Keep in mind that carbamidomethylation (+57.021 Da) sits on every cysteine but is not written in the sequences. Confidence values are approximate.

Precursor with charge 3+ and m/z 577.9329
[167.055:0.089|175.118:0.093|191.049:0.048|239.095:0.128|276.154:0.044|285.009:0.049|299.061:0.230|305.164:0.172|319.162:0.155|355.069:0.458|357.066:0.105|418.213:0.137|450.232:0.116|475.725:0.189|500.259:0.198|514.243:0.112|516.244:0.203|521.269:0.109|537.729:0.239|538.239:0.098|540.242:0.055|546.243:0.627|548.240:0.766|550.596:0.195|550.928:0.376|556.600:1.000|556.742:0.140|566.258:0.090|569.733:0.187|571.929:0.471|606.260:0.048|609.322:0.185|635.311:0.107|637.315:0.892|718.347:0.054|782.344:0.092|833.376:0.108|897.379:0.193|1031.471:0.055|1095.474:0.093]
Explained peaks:
y1 +R 175.118
y4 +TSS 450.232
y5 +A 521.269
y6 +N 635.311
y7 +M[+15.9949] 782.344
y8 +D 897.379
y10 +PT 1095.474
y10^2+ 548.240
b4 500.259
b5 +H 637.315
b5^2+ 319.162
b7^2+ +PT 418.213
b8^2+ +D 475.725
b10^2+ +M[+15.9949]N 606.260
y7-64 718.347
y8-64 833.376
y10-64 1031.471
y10-64^2+ 516.244
b9-18^2+ 540.242
a5 609.322
precursor-64^3+ 556.600
precursor-18^3+ 571.929
Candidates, best first:
  NRTQHPTDM[+15.9949]NATSSR: 0.99
PTMs: oxidation on M9
Formula: C66H110N26O27S
Calculated mass: 1730.7754 Da
Mass error: +0.8 ppm
Measured neutral mass: 1730.777 Da

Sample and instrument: Sample source (organism): Homo sapiens. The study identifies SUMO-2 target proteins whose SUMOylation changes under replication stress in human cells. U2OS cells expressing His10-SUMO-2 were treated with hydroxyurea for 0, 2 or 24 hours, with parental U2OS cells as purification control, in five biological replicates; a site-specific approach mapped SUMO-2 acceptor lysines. The peptides result from digestion with trypsin. Fragmentation was carried out by HCD.